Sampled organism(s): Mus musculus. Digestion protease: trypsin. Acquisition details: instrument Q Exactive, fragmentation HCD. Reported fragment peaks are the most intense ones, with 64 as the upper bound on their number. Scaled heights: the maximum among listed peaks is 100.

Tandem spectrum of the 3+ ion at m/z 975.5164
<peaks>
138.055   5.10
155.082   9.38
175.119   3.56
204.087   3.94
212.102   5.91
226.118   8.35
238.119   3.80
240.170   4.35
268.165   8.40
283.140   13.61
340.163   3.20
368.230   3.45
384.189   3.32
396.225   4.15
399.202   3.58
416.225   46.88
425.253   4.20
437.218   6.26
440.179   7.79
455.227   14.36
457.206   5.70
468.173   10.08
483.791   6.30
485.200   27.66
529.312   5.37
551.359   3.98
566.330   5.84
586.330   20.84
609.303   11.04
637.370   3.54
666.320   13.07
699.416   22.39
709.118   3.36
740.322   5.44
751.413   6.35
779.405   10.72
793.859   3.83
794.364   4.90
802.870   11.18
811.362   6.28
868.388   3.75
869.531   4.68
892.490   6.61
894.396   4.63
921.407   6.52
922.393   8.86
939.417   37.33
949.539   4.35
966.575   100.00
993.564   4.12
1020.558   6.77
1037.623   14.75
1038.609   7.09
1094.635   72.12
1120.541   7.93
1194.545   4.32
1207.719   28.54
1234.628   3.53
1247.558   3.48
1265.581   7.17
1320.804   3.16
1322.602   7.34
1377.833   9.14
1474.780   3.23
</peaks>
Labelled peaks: 175.12 y1 +R; 416.23 y4 +PGS; 529.31 y5 +L; 586.33 y6 +G; 699.42 y7 +L; 869.53 y9 +GI; 966.58 y10 +P; 483.79 y10(2+); 1037.62 y11 +A; 1094.64 y12 +G; 1207.72 y13 +L; 1320.80 y14 +L; 1377.83 y15 +G; 993.56 y22(2+); 212.10 b2 +(cam)-GP; 485.20 b5 +SGE; 740.32 b8 +PGT; 811.36 b9 +A; 868.39 b10 +G; 939.42 b11 +A; 1194.55 b14 +PGT; 1265.58 b15 +A; 1322.60 b16 +G; 399.20 y4-NH3; 949.54 y10-NH3; 1020.56 y23-NH3(2+); 921.41 b11-H2O; 1247.56 b15-H2O; 457.21 a5; 155.08 int. PG; 226.12 int. PQ; 268.17 int. PGI; 283.14 int. GPQ; 340.16 int. GPQG; 384.19 int. PGTAG; 396.23 int. PQGL; 455.23 int. PGTAGA; 551.36 int. PGILGL; 566.33 int. PQGLLG
Best hit: (cam)-GPSGEPGTAGAPGTAGPQGLLGAPGILGLPGSR
Probability correct: 55%
Other possibilities: GPSGE(cam)PGTAGAPGTAGPQGLLGAPGILGLPGSR, 10%
These differ only in where the modification sits.